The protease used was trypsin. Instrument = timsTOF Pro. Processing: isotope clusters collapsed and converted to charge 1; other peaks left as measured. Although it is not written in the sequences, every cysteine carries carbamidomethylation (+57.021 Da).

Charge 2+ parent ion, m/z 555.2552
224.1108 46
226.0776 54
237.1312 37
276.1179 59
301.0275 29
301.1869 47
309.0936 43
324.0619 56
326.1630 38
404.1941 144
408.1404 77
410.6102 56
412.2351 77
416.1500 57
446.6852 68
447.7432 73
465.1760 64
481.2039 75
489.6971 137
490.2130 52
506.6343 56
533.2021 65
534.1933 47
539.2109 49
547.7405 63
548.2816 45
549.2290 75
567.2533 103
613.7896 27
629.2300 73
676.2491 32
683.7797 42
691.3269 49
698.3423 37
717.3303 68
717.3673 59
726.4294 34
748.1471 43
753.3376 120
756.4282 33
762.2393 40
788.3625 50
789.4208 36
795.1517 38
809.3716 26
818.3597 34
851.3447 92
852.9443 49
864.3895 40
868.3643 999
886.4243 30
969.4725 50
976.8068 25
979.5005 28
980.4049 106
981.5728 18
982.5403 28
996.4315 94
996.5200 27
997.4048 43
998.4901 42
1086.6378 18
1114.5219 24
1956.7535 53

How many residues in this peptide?
8 residues.

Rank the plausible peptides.
LQDWYCPK
How sure: 99%

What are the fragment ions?
y3 (404.1941) | int. DWY (465.1760) | y4 (567.2533) | y5 (753.3376) | y6-NH3 (851.3447) | y6 (868.3643) | y7 (996.4315)